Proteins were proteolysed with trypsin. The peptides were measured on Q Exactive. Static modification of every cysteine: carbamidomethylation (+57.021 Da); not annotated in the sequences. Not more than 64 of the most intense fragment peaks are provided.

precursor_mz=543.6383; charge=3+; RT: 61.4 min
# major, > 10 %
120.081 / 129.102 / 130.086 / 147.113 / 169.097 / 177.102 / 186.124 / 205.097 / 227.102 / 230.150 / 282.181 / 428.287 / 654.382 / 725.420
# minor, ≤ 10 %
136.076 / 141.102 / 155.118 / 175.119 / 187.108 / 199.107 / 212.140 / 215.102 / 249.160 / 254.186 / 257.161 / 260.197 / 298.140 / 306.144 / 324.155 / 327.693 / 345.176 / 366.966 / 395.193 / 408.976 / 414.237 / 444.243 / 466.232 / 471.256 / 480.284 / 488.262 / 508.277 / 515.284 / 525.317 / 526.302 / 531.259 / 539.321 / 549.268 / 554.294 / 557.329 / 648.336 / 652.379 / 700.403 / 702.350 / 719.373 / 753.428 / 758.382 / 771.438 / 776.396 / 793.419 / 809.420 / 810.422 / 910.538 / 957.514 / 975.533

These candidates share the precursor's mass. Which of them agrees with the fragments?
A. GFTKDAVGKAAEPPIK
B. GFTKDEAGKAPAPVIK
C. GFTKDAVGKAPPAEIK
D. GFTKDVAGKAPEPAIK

(D)

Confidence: 0.99
Fragment ions: 147.113 is y1, 260.197 is y2, 428.287 is y4, 557.329 is y5, 654.382 is y6, 327.693 is y6^2+, 725.420 is y7, 910.538 is y9, 205.097 is b2, 306.144 is b3, 549.268 is b5, 648.336 is b6, 719.373 is b7, 776.396 is b8, 975.533 is b10, 488.262 is b10^2+, 129.102 is y1-H2O, 130.086 is y1-NH3, 539.321 is y5-H2O, 531.259 is b5-H2O, 702.350 is b7-NH3, 758.382 is b8-H2O, 957.514 is b10-H2O, 177.102 is a2, 141.102 is AP-CO internal, 169.097 is AP internal, 186.124 is GK internal, 187.108 is DV-CO internal, 199.107 is PE-CO internal, 212.140 is TK-H2O internal, 215.102 is DV internal, 227.102 is PE internal, 230.150 is TK internal, 257.161 is AGK internal, 282.181 is PAI internal, 298.140 is APE internal, 324.155 is PEP internal, 345.176 is TKD internal, 395.193 is APEP internal, 414.237 is KDVA internal, 444.243 is TKDV internal, 508.277 is PEPAI internal, 120.081 is Imm-F